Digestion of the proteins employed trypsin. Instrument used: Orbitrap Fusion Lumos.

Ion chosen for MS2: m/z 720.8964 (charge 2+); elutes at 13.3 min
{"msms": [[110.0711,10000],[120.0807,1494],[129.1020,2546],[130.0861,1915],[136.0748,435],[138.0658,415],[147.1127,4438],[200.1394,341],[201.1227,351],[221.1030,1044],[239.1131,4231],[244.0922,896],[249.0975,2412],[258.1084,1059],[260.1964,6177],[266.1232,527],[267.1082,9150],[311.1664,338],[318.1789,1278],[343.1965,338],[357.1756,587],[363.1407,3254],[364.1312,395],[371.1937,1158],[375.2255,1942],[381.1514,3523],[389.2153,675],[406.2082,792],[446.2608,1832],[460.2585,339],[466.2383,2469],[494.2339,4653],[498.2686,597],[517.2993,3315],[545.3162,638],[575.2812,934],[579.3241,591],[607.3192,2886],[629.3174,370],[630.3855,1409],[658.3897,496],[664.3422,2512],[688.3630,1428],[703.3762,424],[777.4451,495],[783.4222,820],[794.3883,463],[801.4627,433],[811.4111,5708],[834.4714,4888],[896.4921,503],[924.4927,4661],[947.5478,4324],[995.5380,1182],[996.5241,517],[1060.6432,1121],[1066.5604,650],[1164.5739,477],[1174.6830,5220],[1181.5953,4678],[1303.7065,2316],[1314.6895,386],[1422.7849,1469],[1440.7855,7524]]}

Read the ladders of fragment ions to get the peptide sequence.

The neutral mass calculated from the precursor m/z 720.8964 and charge 2+ is 1439.778 Da.

For the y series, read from the C-terminus and start from water plus a proton (19.018):
y1 147.1127: +128.0949 = K
y2 260.1964: +113.0837 = L/I
y3 375.2255: +115.0291 = D
y4 446.2608: +71.0353 = A
y5 517.2993: +71.0385 = A
y6 630.3855: +113.0862 = L/I
y7 777.4451: +147.0596 = F
y8 834.4714: +57.0263 = G
y9 947.5478: +113.0764 = L/I
y10 1060.6432: +113.0954 = L/I
y11 1174.6830: +114.0398 = N
Last y ion to whole peptide (MH+): 266.10 = possibly E + H (order not shown)

The b ions, taken from the N-terminus, build up from a proton (1.007):
b2 267.1082: +266.1009 = possibly E + H (order not shown)
b3 381.1514: +114.0432 = N
b4 494.2339: +113.0825 = L/I
b5 607.3192: +113.0853 = L/I
b6 664.3422: +57.0230 = G
b7 811.4111: +147.0689 = F
b8 924.4927: +113.0816 = L/I
b9 995.5380: +71.0453 = A
b10 1066.5604: +71.0224 = A
b11 1181.5953: +115.0349 = D
Mass difference, last b ion to MH+ minus H2O: 241.18 = possibly K + L/I (order not shown)

Reading, N- to C-terminus: [gap 266.1009]NLLGFLAADLK (unresolved stretches are given as masses). Leu and Ile weigh the same, so both are written L.

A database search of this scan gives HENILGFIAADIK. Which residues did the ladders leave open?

266.1009: HE, 266.102 by calculation
The peptide's calculated mass is 1439.777 Da.

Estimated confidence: near certain, 99%
Explained peaks:
110.0711  immonium H
120.0807  immonium F
129.1020  y1-18
130.0861  y1-17
147.1127  y1
239.1131  a2
244.0922  int. EN
249.0975  b2-18
258.1084  int. AAD
260.1964  y2
267.1082  b2
318.1789  int. LGF
357.1756  int. ENI
363.1407  b3-18
371.1937  int. IAAD
375.2255  y3
381.1514  b3
389.2153  int. GFIA
406.2082  b7^2
446.2608  y4
466.2383  a4
494.2339  b4
498.2686  b9^2
517.2993  y5
579.3241  y11-17^2
607.3192  b5
630.3855  y6
664.3422  b6
777.4451  y7
794.3883  b7-17
811.4111  b7
834.4714  y8
896.4921  a8
924.4927  b8
947.5478  y9
995.5380  b9
1060.6432  y10
1066.5604  b10
1164.5739  b11-17
1174.6830  y11
1181.5953  b11
1440.7855  precursor